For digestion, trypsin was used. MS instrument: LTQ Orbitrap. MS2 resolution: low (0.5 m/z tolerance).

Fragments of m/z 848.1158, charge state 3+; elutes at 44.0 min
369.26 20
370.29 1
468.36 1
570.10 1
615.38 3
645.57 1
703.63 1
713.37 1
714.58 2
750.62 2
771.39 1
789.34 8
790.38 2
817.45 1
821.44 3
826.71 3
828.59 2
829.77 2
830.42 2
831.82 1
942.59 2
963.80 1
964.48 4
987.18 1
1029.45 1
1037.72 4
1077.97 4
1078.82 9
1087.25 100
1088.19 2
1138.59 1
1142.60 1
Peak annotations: 369.26 (y3) | 370.29 (y3 M+1) | 615.38 (y5) | 828.59 (y7) | 942.59 (b9) | 1037.72 (b19^2) | 1078.82 (b20-NH3^2) | 1087.25 (b20^2)
Candidate peptides:
* DLHVPIPAVAEM[+15.9949]NPNVNVFVPPR with an M+1 precursor (low)
* DLHVPIPAVAEM[+15.9949]N[+0.9840]PNVNVFVPPR (very low)
* DLHVPIPAVAEM[+15.9949]NPN[+0.9840]VNVFVPPR (very low)